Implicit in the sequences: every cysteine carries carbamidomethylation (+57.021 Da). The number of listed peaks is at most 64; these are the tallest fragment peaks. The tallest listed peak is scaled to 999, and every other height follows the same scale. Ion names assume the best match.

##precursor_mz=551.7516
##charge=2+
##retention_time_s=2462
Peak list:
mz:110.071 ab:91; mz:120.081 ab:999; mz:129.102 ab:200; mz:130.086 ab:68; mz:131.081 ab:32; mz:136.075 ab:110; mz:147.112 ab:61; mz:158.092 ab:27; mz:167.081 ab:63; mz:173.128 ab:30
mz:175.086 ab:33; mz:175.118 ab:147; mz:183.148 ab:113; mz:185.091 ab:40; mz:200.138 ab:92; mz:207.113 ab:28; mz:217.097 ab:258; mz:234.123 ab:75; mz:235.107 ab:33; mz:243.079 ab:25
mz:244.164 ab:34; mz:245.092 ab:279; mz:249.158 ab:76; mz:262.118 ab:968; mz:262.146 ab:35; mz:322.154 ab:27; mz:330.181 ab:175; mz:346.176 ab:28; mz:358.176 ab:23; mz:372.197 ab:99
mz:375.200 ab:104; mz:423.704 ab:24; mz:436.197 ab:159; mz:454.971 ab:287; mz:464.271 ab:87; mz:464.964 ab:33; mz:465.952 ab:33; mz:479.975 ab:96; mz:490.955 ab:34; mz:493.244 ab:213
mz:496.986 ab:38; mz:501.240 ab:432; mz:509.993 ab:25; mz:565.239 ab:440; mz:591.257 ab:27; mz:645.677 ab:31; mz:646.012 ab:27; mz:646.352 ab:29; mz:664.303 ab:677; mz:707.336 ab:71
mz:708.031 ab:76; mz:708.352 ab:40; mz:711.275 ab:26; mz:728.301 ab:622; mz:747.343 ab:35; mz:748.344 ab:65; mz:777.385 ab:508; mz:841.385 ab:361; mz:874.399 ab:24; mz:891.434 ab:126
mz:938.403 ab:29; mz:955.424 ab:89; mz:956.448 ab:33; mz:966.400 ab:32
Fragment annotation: F immonium 120.081; Y immonium 136.075; y_1-NH3 158.092; y_1 175.118; a_2 234.123; b_2-NH3 245.092; b_2 262.118; y_2 322.154; b_3-NH3 358.176; y_3-CH4SO 372.197; b_3 375.200; y_3 436.197; y_4-CH4SO 501.240; y_4 565.239; y_5-CH4SO 664.303; y_5-NH3 711.275; y_5 728.301; y_6-CH4SO 777.385; y_6 841.385; y_7-CH4SO 891.434; y_7-NH3 938.403; y_7 955.424
Possible sequences:
* FNLYENM(ox)R (0.99)
PTMs: oxidation on M7; Chemical formula: C48H71N13O15S; Matched intensity: 69%; Backbone bonds with an ion: 7 of 7; Protein match: Dihydropyrimidinase-related protein 5 (DPYSL5, Q9BPU6); Species: Homo sapiens; Order not fixed by the main ion series: none

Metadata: The biological material was derived from Homo sapiens. Peptide fragmentation: HCD.